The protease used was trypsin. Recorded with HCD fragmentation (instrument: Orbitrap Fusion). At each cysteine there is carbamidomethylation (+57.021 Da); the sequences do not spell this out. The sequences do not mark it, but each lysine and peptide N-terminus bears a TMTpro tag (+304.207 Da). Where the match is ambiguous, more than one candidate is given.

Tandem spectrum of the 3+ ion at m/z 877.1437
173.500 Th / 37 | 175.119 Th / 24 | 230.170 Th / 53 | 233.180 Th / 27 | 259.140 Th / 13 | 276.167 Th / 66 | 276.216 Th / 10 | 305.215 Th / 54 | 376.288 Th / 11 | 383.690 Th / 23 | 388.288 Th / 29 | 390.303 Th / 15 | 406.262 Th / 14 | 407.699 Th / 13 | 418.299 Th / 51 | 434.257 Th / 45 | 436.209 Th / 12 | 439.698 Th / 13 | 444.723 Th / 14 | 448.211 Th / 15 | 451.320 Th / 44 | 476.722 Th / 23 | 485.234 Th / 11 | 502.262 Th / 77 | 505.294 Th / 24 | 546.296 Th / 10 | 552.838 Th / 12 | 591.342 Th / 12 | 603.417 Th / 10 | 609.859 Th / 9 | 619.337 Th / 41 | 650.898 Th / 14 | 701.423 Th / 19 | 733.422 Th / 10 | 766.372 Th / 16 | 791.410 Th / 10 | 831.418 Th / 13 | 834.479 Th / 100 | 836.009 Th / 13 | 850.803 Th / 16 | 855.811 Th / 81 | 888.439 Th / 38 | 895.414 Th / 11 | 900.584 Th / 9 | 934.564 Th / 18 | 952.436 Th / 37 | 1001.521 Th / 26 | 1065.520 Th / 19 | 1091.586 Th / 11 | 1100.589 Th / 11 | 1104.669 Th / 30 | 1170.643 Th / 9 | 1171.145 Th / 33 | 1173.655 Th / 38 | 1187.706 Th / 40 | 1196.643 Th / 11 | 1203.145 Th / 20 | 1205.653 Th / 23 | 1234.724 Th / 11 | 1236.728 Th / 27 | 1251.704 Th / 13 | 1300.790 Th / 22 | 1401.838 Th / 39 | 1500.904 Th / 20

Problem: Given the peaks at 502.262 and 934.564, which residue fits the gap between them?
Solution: Peak-to-peak difference 432.302; matches lysine (K) with a TMTpro tag, residue mass 432.302.

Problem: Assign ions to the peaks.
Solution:
* 855.811 = precursor-64^3+
* 502.262 = y4
* 276.167 = y2
* 305.215 = tag ion
* 434.257 = b1
* 619.337 = b3
* 1187.706 = y8-64
* 1401.838 = y10-64
* 888.439 = b6-64
* 952.436 = b6
* 1104.669 = y7
* 1001.521 = b7-64
* 175.119 = y1
* 505.294 = b2
* 1300.790 = y9-64
* 1500.904 = y11-64
* 1065.520 = b7
* 701.423 = y10-64^2+
* 934.564 = y5
* 766.372 = b4
* 406.262 = a1
* 1251.704 = y8
* 831.418 = b5-64
* 259.140 = y2-17
* 552.838 = y7^2+
* 591.342 = a3
* 1100.589 = b8-64
* 895.414 = b5
* 485.234 = y4-17
* 603.417 = int. GLK
* 733.422 = y10^2+

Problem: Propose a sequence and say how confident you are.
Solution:
1) EANM[Oxidation]EGIVTIM[Oxidation]GLKPETR (near certain, 99%)

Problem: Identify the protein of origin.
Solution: Neural cell adhesion molecule 1 (Ncam1, P13596), residues 565 to 582.

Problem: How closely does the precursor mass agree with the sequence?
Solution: Using the theoretical m/z of 877.1443, one obtains an error of -0.7 ppm.

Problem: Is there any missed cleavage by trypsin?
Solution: None.